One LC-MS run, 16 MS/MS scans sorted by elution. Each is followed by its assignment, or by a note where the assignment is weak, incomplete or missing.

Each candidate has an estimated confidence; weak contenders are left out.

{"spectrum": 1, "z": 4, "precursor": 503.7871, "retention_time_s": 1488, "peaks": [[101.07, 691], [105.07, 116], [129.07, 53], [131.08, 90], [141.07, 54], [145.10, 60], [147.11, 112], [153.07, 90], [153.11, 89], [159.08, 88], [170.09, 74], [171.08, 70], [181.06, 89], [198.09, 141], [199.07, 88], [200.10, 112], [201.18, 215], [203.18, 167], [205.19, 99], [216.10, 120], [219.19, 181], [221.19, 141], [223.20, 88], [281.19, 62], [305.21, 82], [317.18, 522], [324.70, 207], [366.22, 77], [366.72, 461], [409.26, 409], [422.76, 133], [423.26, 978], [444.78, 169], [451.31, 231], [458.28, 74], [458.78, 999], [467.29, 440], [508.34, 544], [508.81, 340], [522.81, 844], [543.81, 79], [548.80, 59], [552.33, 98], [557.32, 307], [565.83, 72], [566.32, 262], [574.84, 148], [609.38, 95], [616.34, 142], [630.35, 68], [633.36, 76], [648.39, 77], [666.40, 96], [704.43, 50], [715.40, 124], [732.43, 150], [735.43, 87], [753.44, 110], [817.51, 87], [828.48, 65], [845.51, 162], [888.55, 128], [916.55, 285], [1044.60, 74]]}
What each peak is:
* 451.31 = y1 +K[iTRAQ8plex]
* 508.34 = y2 +G
* 609.38 = y3 +T
* 666.40 = y4 +G
* 753.44 = y5 +S
* 633.36 = b3 +[iTRAQ8plex]-GRD
* 317.18 = b3++
* 732.43 = b4 +V
* 366.72 = b4++
* 845.51 = b5 +I
* 423.26 = b5++
* 916.55 = b6 +A
* 458.78 = b6++
* 1044.60 = b7 +Q
* 522.81 = b7++
* 566.32 = b8++ +S
* 630.35 = b9++ +Q
* 648.39 = y4-H2O
* 324.70 = y4-H2O++
* 735.43 = y5-H2O
* 616.34 = b3-NH3
* 715.40 = b4-NH3
* 828.48 = b5-NH3
* 557.32 = b8-H2O++
* 704.43 = a4
* 817.51 = a5
* 888.55 = a6
* 131.08 = GT-CO internal
* 141.07 = GT-H2O internal
* 159.08 = GT internal
* 198.09 = QS-H2O internal
* 200.10 = AQ internal
* 216.10 = QS internal
* 101.07 = imm Q
Top hit: [iTRAQ8plex]-GRDVIAQSQSGTGK[iTRAQ8plex] - very strong

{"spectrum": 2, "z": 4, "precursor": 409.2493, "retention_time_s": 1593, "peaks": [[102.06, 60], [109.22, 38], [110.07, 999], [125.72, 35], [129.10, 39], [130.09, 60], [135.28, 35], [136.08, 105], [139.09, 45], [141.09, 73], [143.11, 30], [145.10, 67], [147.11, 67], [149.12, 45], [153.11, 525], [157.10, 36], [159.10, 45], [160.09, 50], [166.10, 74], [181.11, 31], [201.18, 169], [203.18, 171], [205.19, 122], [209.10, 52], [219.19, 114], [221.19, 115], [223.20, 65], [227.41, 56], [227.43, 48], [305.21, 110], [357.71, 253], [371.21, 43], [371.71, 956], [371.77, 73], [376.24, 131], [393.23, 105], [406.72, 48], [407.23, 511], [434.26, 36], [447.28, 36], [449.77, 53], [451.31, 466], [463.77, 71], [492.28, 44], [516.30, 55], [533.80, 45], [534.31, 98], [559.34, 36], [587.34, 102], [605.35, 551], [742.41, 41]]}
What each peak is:
* 451.31 = y1 +K[iTRAQ8plex]
* 376.24 = b1 +[iTRAQ8plex]-A
* 447.28 = b2 +A
* 534.31 = b3 +S
* 605.35 = b4 +A
* 742.41 = b5 +H
* 371.71 = b5++
* 407.23 = b6++ +A
* 463.77 = b7++ +I
* 492.28 = b8++ +G
* 516.30 = b3-H2O
* 587.34 = b4-H2O
* 533.80 = b9-H2O++
* 181.11 = AH-CO internal
* 209.10 = AH internal
* 110.07 = imm H
* 305.21 = whole tag
Top hit: [iTRAQ8plex]-AASAHAIGTVK[iTRAQ8plex] - very strong

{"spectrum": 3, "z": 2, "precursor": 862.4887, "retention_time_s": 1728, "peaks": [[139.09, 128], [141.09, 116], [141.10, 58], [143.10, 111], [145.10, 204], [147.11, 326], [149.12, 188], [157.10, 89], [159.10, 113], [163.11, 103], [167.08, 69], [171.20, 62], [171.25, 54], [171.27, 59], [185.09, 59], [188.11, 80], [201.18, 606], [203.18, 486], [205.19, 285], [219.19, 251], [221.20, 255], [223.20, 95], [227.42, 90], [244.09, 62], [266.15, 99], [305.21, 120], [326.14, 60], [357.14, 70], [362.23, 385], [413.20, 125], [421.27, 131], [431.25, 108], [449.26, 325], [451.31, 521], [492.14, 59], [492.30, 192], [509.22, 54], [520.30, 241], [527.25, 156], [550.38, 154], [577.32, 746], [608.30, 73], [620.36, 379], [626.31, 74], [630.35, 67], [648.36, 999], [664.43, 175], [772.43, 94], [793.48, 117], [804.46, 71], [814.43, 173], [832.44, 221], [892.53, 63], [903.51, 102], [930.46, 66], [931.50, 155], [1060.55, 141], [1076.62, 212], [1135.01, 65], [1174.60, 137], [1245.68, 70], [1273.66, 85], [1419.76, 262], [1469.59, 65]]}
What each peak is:
* 451.31 = y1 +K[iTRAQ8plex]
* 550.38 = y2 +V
* 664.43 = y3 +N
* 793.48 = y4 +E
* 892.53 = y5 +V
* 1076.62 = y7 +PS
* 362.23 = b1 +[iTRAQ8plex]-G
* 449.26 = b2 +S
* 520.30 = b3 +A
* 577.32 = b4 +G
* 648.36 = b5 +A
* 832.44 = b7 +PS
* 931.50 = b8 +V
* 1060.55 = b9 +E
* 1174.60 = b10 +N
* 1273.66 = b11 +V
* 431.25 = b2-H2O
* 630.35 = b5-H2O
* 814.43 = b7-H2O
* 421.27 = a2
* 492.30 = a3
* 620.36 = a5
* 157.10 = PS-CO internal
* 167.08 = PS-H2O internal
* 185.09 = PS internal
* 244.09 = EN internal
* 413.20 = PSVE internal
* 626.31 = PSVENV internal
* 305.21 = whole tag
Top hit: [iTRAQ8plex]-GSAGAPSVENVK[iTRAQ8plex] - very strong

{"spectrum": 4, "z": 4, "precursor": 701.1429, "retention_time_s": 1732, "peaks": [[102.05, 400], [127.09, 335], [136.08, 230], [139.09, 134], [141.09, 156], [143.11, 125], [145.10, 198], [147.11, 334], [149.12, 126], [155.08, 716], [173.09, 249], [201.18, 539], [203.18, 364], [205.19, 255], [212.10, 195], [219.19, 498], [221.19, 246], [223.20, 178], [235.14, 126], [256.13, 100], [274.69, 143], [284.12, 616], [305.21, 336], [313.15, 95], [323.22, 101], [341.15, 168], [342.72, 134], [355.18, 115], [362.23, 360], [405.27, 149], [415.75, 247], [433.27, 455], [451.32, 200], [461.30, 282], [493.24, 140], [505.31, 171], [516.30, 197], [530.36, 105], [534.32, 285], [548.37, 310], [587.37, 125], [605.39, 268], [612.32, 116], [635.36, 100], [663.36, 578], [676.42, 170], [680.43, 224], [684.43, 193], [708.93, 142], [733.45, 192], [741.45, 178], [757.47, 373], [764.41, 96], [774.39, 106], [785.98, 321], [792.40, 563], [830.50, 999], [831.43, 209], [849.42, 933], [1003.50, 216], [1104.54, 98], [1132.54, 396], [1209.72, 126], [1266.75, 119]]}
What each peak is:
* 451.32 = y1 +K[iTRAQ8plex]
* 548.37 = y2 +P
* 274.69 = y2++
* 605.39 = y3 +G
* 676.42 = y4 +A
* 733.45 = y5 +G
* 830.50 = y6 +P
* 415.75 = y6++
* 680.43 = y8++ +PK[iTRAQ8plex]
* 757.47 = y10++ +PG
* 505.31 = y10+++
* 785.98 = y11++ +G
* 362.23 = b1 +[iTRAQ8plex]-G
* 433.27 = b2 +A
* 534.32 = b3 +T
* 663.36 = b4 +E
* 792.40 = b5 +E
* 849.42 = b6 +G
* 1003.50 = b8 +PG
* 1132.54 = b9 +E
* 530.36 = y2-H2O
* 516.30 = b3-H2O
* 774.39 = b5-H2O
* 405.27 = a2
* 635.36 = a4
* 764.41 = a5
* 1104.54 = a9
* 127.09 = GP-CO internal
* 155.08 = GP internal
* 173.09 = AT internal
* 212.10 = GPG internal
* 284.12 = EGP internal
* 341.15 = EGPG internal
* 684.43 = PGPK[iTRAQ8plex] internal
* 102.05 = imm E
* 305.21 = whole tag
Top hit: [iTRAQ8plex]-GATEEGPGEVGPGPK[iTRAQ8plex]PGAGPK[iTRAQ8plex] - very strong

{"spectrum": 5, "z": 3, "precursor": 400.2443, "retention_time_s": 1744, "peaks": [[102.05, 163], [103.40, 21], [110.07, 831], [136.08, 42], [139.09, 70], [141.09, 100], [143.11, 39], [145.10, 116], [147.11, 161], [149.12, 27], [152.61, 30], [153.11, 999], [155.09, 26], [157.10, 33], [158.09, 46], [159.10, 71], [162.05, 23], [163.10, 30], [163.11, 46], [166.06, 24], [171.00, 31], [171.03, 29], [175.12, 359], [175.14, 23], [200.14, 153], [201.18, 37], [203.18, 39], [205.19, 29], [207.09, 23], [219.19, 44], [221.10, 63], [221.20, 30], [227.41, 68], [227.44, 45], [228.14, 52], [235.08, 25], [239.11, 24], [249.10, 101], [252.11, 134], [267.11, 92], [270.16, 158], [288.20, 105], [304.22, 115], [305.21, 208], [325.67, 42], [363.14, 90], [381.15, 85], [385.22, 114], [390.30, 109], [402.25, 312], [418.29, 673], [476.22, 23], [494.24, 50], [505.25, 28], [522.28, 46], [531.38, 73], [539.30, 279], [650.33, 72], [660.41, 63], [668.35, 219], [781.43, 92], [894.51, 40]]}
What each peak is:
* 175.12 = y1 +R
* 288.20 = y2 +I
* 402.25 = y3 +N
* 539.30 = y4 +H
* 270.16 = y4++
* 668.35 = y5 +E
* 781.43 = y6 +I
* 418.29 = b1 +[iTRAQ8plex]-I
* 531.38 = b2 +I
* 660.41 = b3 +E
* 158.09 = y1-NH3
* 385.22 = y3-NH3
* 522.28 = y4-NH3
* 650.33 = y5-H2O
* 325.67 = y5-H2O++
* 894.51 = b5-NH3
* 390.30 = a1
* 200.14 = NI-CO internal
* 228.14 = NI internal
* 239.11 = EH-CO internal
* 249.10 = EH-H2O internal
* 252.11 = HN internal
* 267.11 = EH internal
* 363.14 = EHN-H2O internal
* 381.15 = EHN internal
* 494.24 = IEHN internal
* 102.05 = imm E
* 110.07 = imm H
Top hit: [iTRAQ8plex]-IIEHNIR - very strong

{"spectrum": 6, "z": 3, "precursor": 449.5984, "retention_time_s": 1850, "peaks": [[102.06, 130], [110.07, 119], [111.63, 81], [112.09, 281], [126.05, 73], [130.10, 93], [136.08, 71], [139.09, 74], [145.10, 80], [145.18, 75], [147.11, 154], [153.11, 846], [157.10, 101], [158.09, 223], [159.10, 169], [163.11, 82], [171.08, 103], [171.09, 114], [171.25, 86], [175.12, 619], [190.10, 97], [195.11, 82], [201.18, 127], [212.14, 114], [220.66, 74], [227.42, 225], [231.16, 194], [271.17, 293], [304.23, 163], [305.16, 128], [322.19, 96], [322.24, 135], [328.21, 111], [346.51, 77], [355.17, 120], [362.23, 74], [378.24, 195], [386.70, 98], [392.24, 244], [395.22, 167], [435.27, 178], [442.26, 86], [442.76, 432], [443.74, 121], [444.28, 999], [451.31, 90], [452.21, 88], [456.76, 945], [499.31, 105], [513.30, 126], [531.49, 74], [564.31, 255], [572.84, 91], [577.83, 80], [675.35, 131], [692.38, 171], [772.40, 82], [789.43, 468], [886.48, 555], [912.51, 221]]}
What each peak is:
* 175.12 = y1 +R
* 322.19 = y2 +F
* 435.27 = y3 +L
* 564.31 = y4 +E
* 692.38 = y5 +Q
* 789.43 = y6 +P
* 395.22 = y6++
* 886.48 = y7 +P
* 443.74 = y7++
* 231.16 = b1++ +[iTRAQ8plex]-R
* 328.21 = b3++ +PP
* 392.24 = b4++ +Q
* 912.51 = b5 +E
* 456.76 = b5++
* 513.30 = b6++ +L
* 158.09 = y1-NH3
* 305.16 = y2-NH3
* 675.35 = y5-NH3
* 772.40 = y6-NH3
* 386.70 = y6-NH3++
* 271.17 = b2-NH3++
* 577.83 = b7-H2O++
* 195.11 = PP internal
* 452.21 = PPQE internal
* 102.06 = imm E
* 112.09 = imm R-NH3
Top hit: [iTRAQ8plex]-RPPQELFR - very strong

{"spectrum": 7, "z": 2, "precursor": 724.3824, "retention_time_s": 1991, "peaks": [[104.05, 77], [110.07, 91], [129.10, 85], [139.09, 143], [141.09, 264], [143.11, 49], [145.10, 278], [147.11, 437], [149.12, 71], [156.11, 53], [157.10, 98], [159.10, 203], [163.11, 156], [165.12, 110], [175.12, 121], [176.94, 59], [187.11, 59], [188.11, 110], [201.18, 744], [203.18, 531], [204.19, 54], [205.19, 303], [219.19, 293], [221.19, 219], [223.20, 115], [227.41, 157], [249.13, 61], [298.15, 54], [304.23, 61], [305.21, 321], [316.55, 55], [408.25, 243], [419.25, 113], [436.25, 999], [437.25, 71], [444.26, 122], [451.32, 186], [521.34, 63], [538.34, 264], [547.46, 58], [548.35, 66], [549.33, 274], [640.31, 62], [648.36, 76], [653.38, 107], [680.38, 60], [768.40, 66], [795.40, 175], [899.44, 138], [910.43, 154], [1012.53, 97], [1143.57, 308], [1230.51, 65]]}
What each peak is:
* 451.32 = y1 +K[iTRAQ8plex]
* 538.34 = y2 +S
* 653.38 = y3 +D
* 768.40 = y4 +D
* 899.44 = y5 +M
* 1012.53 = y6 +I
* 436.25 = b1 +[iTRAQ8plex]-M
* 549.33 = b2 +I
* 680.38 = b3 +M
* 795.40 = b4 +D
* 910.43 = b5 +D
* 408.25 = a1
* 521.34 = a2
* 104.05 = imm M
Top hit: [iTRAQ8plex]-MIMDDSK[iTRAQ8plex] - strong

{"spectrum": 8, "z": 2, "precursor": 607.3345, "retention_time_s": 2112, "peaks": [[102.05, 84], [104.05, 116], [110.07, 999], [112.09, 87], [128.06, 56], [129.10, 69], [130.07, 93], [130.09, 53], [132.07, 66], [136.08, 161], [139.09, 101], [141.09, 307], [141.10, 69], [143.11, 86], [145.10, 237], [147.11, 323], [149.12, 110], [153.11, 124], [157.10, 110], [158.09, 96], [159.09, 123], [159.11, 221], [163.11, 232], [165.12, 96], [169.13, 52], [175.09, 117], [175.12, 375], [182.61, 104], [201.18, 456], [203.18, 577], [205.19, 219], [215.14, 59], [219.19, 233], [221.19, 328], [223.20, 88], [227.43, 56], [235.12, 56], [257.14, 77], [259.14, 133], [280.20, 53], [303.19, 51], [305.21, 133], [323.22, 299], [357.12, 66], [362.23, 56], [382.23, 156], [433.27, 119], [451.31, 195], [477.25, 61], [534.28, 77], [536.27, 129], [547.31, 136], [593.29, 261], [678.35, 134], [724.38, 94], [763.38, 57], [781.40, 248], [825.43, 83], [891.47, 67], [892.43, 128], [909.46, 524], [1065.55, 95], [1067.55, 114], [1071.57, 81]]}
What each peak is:
* 175.12 = y1 +R
* 724.38 = y6
* 781.40 = y7 +G
* 433.27 = b1 +[iTRAQ8plex]-Q
* 547.31 = b3 +GG
* 678.35 = b4 +M
* 825.43 = b5 +F
* 158.09 = y1-NH3
* 259.14 = y2-NH3
* 763.38 = y7-H2O
* 104.05 = imm M
* 112.09 = imm R-NH3
* 305.21 = whole tag
Top hit: [iTRAQ8plex]-QGGMFLTR - very strong

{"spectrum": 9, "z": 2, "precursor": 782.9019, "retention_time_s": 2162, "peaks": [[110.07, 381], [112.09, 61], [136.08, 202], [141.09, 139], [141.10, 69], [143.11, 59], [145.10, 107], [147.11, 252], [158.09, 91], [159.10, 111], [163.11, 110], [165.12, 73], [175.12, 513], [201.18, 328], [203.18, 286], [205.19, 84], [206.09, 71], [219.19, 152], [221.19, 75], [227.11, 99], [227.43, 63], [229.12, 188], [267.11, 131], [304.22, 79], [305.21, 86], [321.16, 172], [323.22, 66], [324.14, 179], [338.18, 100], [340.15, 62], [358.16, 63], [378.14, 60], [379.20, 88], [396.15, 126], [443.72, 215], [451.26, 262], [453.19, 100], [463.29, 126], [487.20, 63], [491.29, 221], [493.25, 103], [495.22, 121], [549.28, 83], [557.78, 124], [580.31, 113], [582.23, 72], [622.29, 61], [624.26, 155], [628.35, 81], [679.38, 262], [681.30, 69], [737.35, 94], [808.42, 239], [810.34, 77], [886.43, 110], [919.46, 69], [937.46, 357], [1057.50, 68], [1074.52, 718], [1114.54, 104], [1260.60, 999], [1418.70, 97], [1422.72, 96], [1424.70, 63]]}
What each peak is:
* 175.12 = y1 +R
* 338.18 = y2 +Y
* 451.26 = y3 +I
* 580.31 = y4 +E
* 679.38 = y5 +V
* 808.42 = y6 +E
* 937.46 = y7 +E
* 1074.52 = y8 +H
* 491.29 = b1 +[iTRAQ8plex]-W
* 628.35 = b2 +H
* 886.43 = b4 +EE
* 443.72 = b4++
* 493.25 = b5++ +V
* 1114.54 = b6 +E
* 557.78 = b6++
* 158.09 = y1-NH3
* 321.16 = y2-NH3
* 919.46 = y7-H2O
* 1057.50 = y8-NH3
* 463.29 = a1
* 229.12 = EV internal
* 267.11 = HE internal
* 340.15 = EEV-H2O internal
* 358.16 = EEV internal
* 396.15 = HEE internal
* 487.20 = EEVE internal
* 495.22 = HEEV internal
* 110.07 = imm H
* 112.09 = imm R-NH3
* 136.08 = imm Y
Top hit: [iTRAQ8plex]-WHEEVEIYR - very strong

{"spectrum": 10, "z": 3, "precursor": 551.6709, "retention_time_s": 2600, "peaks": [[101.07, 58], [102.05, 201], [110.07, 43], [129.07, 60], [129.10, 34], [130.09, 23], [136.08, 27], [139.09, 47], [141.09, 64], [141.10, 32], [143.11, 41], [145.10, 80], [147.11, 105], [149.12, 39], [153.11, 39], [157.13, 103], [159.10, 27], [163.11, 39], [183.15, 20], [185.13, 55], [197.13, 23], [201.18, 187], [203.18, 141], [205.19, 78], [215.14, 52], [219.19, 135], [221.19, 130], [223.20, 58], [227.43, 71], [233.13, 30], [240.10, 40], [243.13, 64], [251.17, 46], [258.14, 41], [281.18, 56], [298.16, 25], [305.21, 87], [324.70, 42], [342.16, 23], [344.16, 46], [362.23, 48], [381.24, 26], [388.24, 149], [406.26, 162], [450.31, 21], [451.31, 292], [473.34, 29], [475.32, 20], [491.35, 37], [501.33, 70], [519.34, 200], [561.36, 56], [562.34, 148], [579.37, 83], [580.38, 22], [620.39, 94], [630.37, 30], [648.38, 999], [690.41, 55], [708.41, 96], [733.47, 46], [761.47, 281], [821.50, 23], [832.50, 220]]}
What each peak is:
* 451.31 = y1 +K[iTRAQ8plex]
* 579.37 = y2 +Q
* 708.41 = y3 +E
* 821.50 = y4 +L
* 406.26 = b1 +[iTRAQ8plex]-T
* 519.34 = b2 +L
* 648.38 = b3 +E
* 761.47 = b4 +I
* 832.50 = b5 +A
* 561.36 = y2-H2O
* 562.34 = y2-NH3
* 690.41 = y3-H2O
* 501.33 = b2-H2O
* 630.37 = b3-H2O
* 491.35 = a2
* 620.39 = a3
* 733.47 = a4
* 157.13 = IA-CO internal
* 185.13 = IA internal
* 101.07 = imm Q
* 102.05 = imm E
* 305.21 = whole tag
Top hit: [iTRAQ8plex]-TLEIALEQK[iTRAQ8plex] - very strong

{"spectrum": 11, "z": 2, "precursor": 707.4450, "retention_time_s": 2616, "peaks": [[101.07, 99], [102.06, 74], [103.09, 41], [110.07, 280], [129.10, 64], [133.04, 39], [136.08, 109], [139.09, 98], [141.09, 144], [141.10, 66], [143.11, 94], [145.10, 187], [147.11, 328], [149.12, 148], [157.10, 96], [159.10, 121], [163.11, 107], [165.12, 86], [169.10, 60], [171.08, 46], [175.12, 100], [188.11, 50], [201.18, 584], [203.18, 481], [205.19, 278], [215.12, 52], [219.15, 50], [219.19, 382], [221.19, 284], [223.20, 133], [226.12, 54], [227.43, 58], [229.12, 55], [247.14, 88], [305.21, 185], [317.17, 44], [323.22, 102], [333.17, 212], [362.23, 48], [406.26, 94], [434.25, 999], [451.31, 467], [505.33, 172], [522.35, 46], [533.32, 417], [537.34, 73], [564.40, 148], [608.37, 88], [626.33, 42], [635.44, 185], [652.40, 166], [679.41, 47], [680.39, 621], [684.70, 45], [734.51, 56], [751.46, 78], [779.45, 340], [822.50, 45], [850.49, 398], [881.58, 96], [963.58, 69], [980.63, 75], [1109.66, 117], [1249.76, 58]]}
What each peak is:
* 451.31 = y1 +K[iTRAQ8plex]
* 564.40 = y2 +I
* 635.44 = y3 +A
* 734.51 = y4 +V
* 881.58 = y5 +F
* 980.63 = y6 +V
* 434.25 = b1 +[iTRAQ8plex]-E
* 533.32 = b2 +V
* 680.39 = b3 +F
* 779.45 = b4 +V
* 850.49 = b5 +A
* 963.58 = b6 +I
* 406.26 = a1
* 505.33 = a2
* 652.40 = a3
* 751.46 = a4
* 822.50 = a5
* 102.06 = imm E
* 305.21 = whole tag
Top hit: [iTRAQ8plex]-EVFVAIK[iTRAQ8plex] - moderate / [iTRAQ8plex]-EVFVALK[iTRAQ8plex] - very weak

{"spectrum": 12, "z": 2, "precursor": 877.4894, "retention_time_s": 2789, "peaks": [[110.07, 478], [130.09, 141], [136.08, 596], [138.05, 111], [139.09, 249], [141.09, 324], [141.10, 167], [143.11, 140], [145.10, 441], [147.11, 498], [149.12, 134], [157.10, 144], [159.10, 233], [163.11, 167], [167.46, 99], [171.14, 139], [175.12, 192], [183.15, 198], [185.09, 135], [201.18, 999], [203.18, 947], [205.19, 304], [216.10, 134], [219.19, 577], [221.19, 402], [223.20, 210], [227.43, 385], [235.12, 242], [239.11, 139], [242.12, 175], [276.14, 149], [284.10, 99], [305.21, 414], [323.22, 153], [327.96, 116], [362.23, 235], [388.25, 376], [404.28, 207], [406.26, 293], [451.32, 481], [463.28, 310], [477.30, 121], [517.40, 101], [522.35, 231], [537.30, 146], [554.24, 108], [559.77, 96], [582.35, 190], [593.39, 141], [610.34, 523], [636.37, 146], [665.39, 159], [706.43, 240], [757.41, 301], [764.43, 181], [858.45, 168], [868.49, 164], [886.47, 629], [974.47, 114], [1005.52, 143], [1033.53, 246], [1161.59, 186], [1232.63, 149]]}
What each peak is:
* 451.32 = y1 +K[iTRAQ8plex]
* 522.35 = y2 +A
* 593.39 = y3 +A
* 406.26 = b1 +[iTRAQ8plex]-T
* 463.28 = b2 +G
* 610.34 = b3 +F
* 757.41 = b4 +F
* 886.47 = b5 +E
* 1033.53 = b6 +F
* 1161.59 = b7 +Q
* 1232.63 = b8 +A
* 582.35 = a3
* 1005.52 = a6
* 868.49 = p-H2O++
Top hit: [iTRAQ8plex]-TGFFEFQAAK[iTRAQ8plex] - very strong

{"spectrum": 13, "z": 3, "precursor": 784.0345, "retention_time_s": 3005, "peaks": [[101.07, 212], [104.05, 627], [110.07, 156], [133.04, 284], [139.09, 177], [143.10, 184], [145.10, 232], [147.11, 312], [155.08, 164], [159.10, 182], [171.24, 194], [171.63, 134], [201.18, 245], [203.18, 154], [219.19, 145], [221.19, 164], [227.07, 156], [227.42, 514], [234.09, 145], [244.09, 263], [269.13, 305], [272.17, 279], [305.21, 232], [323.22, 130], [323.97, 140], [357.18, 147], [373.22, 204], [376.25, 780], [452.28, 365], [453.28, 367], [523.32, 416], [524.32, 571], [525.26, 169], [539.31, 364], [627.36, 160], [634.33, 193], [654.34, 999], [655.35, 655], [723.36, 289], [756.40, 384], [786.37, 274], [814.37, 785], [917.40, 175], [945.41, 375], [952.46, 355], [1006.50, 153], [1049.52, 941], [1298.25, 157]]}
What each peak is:
* 272.17 = y2 +PR
* 373.22 = y3 +T
* 634.33 = y5 +NF
* 952.46 = y8 +GNF
* 1049.52 = y9 +P
* 525.26 = y9++
* 376.25 = b1 +[iTRAQ8plex]-A
* 539.31 = b2 +Y
* 654.34 = b3 +D
* 814.37 = b4 +C[Carbamidomethyl]
* 945.41 = b5 +M
* 786.37 = a4
* 155.08 = PG internal
* 244.09 = QD internal
* 101.07 = imm Q
* 104.05 = imm M
* 133.04 = imm C(cam)
Top hit: [iTRAQ8plex]-AYDC[Carbamidomethyl]MLQDPGNFNFTPR - very strong

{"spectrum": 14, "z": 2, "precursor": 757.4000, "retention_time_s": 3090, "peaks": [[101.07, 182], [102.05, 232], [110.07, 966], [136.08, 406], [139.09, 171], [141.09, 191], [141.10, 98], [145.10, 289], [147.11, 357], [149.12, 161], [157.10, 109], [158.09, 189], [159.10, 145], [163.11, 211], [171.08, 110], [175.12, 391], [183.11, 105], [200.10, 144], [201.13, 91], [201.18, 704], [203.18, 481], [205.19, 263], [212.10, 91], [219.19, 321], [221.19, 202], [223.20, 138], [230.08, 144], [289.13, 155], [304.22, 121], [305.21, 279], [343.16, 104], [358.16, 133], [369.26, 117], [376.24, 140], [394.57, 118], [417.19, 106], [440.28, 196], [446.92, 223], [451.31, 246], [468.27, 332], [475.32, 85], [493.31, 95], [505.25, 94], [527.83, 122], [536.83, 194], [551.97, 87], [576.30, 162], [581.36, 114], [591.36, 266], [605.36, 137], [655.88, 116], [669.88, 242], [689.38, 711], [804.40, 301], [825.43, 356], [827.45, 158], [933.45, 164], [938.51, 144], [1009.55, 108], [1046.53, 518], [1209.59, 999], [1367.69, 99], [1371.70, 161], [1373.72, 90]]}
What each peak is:
* 175.12 = y1 +R
* 505.25 = y4 +AQM
* 576.30 = y5 +A
* 689.38 = y6 +I
* 804.40 = y7 +D
* 933.45 = y8 +E
* 1046.53 = y9 +L
* 468.27 = b1 +[iTRAQ8plex]-Y
* 581.36 = b2 +L
* 825.43 = b4 +ED
* 938.51 = b5 +I
* 1009.55 = b6 +A
* 158.09 = y1-NH3
* 289.13 = y2-NH3
* 417.19 = y3-NH3
* 440.28 = a1
* 358.16 = LED internal
* 101.07 = imm Q
* 102.05 = imm E
* 136.08 = imm Y
Top hit: [iTRAQ8plex]-YLEDIAAQMR - very strong

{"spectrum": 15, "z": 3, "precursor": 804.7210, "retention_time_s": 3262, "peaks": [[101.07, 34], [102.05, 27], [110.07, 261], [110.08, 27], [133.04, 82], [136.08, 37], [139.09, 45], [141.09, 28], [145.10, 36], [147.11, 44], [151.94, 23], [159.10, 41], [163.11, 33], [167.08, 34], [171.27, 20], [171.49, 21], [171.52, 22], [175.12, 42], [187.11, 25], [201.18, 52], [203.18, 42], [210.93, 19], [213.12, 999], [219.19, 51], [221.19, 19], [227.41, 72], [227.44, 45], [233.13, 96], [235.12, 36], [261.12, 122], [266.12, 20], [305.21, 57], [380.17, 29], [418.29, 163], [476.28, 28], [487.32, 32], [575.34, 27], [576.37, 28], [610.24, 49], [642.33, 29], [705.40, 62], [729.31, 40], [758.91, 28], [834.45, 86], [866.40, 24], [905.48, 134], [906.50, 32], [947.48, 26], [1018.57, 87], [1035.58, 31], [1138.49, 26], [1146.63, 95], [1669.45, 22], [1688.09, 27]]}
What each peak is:
* 213.12 = y2 +PP
* 418.29 = b1 +[iTRAQ8plex]-I
* 576.37 = b3 +SA
* 705.40 = b4 +E
* 834.45 = b5 +E
* 905.48 = b6 +A
* 1018.57 = b7 +L
* 1146.63 = b8 +Q
* 487.32 = b2-H2O
* 233.13 = PY-CO internal
* 235.12 = HP internal
* 261.12 = PY internal
* 266.12 = QH internal
* 610.24 = PYFSD internal
* 101.07 = imm Q
* 102.05 = imm E
* 110.07 = imm H
* 133.04 = imm C(cam)
* 136.08 = imm Y
* 305.21 = whole tag
Top hit: [iTRAQ8plex]-ISAEEALQHPYFSDFC[Carbamidomethyl]PP - strong

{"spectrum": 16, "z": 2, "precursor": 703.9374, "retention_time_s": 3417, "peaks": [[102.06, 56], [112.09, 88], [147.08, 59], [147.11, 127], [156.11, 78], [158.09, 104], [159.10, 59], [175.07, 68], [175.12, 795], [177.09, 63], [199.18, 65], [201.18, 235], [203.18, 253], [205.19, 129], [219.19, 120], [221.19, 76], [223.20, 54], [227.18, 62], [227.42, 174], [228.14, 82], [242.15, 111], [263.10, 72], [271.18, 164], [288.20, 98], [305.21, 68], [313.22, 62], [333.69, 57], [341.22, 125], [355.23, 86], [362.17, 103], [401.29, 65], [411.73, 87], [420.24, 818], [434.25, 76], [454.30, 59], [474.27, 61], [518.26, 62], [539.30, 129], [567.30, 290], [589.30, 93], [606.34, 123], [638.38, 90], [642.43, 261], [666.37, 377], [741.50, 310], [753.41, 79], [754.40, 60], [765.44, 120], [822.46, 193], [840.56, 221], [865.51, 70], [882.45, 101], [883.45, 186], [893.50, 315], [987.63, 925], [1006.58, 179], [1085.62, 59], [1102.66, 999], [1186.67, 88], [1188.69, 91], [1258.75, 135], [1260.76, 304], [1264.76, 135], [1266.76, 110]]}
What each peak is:
* 175.12 = y1 +R
* 288.20 = y2 +L
* 401.29 = y3 +I
* 642.43 = y6 +GAL
* 741.50 = y7 +V
* 840.56 = y8 +V
* 987.63 = y9 +F
* 420.24 = b1 +[iTRAQ8plex]-D
* 567.30 = b2 +F
* 666.37 = b3 +V
* 765.44 = b4 +V
* 822.46 = b5 +G
* 893.50 = b6 +A
* 1006.58 = b7 +L
* 158.09 = y1-NH3
* 271.18 = y2-NH3
* 539.30 = a2
* 638.38 = a3
* 865.51 = a6
* 199.18 = LI-CO internal
* 227.18 = LI internal
* 228.14 = VGA internal
* 242.15 = GAL internal
* 341.22 = VGAL internal
* 355.23 = GALI internal
* 112.09 = imm R-NH3
Top hit: [iTRAQ8plex]-DFVVGALILR - very strong

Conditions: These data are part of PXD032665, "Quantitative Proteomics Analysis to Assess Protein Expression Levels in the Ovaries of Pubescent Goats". The sample was obtained from Capra hircus. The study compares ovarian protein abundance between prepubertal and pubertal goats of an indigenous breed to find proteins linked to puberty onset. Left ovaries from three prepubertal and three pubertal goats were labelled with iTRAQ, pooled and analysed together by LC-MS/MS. Experimental condition: strain: Anhui white goat; material: ovary; itraq mix: prepubertal and pubertal ovaries. The enzyme used for digestion was trypsin. What were the spectra measured on? Q Exactive HF.